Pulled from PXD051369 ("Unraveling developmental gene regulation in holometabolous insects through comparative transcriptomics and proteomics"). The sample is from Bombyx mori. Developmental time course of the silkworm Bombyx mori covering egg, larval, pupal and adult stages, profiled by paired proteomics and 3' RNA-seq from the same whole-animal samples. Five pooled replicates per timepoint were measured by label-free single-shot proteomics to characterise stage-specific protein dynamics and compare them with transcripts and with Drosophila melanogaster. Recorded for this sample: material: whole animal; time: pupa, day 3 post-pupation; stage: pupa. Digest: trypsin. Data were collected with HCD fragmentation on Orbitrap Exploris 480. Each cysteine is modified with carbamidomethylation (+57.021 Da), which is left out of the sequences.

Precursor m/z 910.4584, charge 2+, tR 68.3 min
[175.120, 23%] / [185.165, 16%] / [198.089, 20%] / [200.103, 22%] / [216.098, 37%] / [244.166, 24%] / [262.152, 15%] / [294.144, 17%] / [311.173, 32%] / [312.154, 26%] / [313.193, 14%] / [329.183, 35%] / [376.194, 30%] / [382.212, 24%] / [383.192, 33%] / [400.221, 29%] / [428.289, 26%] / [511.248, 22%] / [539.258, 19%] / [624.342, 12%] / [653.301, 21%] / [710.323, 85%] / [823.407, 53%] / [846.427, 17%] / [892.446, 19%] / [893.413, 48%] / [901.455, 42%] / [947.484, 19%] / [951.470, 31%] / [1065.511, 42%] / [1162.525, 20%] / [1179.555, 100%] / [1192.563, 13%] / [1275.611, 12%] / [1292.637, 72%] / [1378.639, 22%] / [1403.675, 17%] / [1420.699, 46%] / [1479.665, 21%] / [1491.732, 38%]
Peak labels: 175.120 = y1 +R, 262.152 = y2 +S, 376.194 = y3 +N, 539.258 = y4 +Y, 653.301 = y5 +N, 710.323 = y6 +G, 823.407 = y7 +L, 951.470 = y8 +Q, 1065.511 = y9 +N, 1179.555 = y10 +N, 1292.637 = y11 +L, 1420.699 = y12 +Q, 1491.732 = y13 +A, 846.427 = y15 2+ +SL, 216.098 = b2 +QS, 329.183 = b3 +L, 400.221 = b4 +A, 1162.525 = y10-NH3, 1275.611 = y11-NH3, 1403.675 = y12-NH3, 198.089 = b2-H2O, 311.173 = b3-H2O, 312.154 = b3-NH3, 382.212 = b4-H2O, 383.192 = b4-NH3, 511.248 = b5-NH3, 624.342 = b6-NH3, 901.455 = precursor-H2O 2+, 200.103 = AQ internal
ID: QSLAQLNNQLGNYNSR 0.99
Calculated monoisotopic mass: 1818.8973 Da | Error: +2.7 ppm | Matched intensity: 80% | Cleavages seen: 15 of 15 | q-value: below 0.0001 | Source protein: Uncharacterized protein (A0A8R2M196) | Position in protein: 265-280 | Observed mass: 1818.902 Da | Residues whose order the peaks leave open: none